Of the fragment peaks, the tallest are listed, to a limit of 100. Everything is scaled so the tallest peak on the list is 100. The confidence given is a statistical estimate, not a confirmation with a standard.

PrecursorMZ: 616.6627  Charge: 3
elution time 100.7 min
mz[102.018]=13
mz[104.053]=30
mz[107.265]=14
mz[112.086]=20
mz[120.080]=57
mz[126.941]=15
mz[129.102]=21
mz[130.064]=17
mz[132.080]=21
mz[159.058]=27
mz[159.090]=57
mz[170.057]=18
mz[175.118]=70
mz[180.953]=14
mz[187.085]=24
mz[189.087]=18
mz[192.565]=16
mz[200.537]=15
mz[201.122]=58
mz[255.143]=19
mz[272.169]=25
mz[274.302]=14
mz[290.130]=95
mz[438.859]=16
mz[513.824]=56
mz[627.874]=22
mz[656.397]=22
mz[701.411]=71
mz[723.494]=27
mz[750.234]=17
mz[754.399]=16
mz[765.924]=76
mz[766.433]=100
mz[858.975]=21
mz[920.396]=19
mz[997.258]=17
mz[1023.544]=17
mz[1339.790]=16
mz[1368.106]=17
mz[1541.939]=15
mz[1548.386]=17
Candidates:
  MWEFLDRTLSLALPR (very strong)
Modifications: none; Molecular formula: C85H134N22O22S; Calculated mass: 1846.9764 Da; Precursor error: -5.5 ppm; Intensity explained: 56%; Bonds covered: 8 of 14; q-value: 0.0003; Organism: Streptomyces coelicolor; Observed mass: 1846.966 Da
Explained peaks: 104.053 imm. M, 112.086 imm. R-NH3, 120.080 imm. F, 159.090 imm. W, 175.118 y1, 201.122 internal-LS, 255.143 y2-NH3, 272.169 y2, 290.130 a2, 513.824 y9^2, 627.874 y11^2, 656.397 y6, 701.411 y12^2, 765.924 y13^2, 858.975 y14^2

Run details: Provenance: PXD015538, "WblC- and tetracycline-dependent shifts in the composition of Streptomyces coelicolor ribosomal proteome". Biological source: Streptomyces coelicolor A3(2). Conditions of this sample: strain: A3(2); material: 70S ribosome fraction; genotype: wild type; treatment: untreated. Digestion enzyme: trypsin. Precursors were fragmented using HCD; instrument: Q Exactive.